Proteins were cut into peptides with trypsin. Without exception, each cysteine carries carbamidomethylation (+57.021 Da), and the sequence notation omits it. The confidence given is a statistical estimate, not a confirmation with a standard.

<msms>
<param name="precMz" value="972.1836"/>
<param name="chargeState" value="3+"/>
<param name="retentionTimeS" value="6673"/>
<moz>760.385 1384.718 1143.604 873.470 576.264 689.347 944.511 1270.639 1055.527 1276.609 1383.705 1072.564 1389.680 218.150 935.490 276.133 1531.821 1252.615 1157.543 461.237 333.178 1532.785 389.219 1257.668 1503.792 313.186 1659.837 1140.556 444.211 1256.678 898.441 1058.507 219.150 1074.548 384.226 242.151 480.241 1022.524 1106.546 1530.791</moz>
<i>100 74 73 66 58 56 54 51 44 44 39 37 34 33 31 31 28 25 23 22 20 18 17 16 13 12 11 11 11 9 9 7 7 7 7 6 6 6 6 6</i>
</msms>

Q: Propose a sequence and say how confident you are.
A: {"VFGEQTVHSATLLFQLAQALALDQDAK": "confident, 99%"}

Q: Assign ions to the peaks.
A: 760.385 [y7] | 1143.604 [y11] | 873.470 [y8] | 576.264 [y5] | 689.347 [y6] | 944.511 [y9] | 1270.639 [b12] | 1055.527 [y10-17] | 1072.564 [y10] | 218.150 [y2] | 276.133 [internal FQ] | 1531.821 [y14] | 461.237 [y4] | 333.178 [y3] | 389.219 [internal LFQ] | 313.186 [internal QLA] | 444.211 [y4-17] | 1256.678 [y12] | 898.441 [b8] | 219.150 [a2] | 384.226 [internal LAQA] | 242.151 [internal QL] | 1530.791 [b14]

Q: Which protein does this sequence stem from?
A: Clustered mitochondria protein homolog (CLU1, A0A8S8ZTN5), residues 1055 to 1081.

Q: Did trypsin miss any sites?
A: Zero.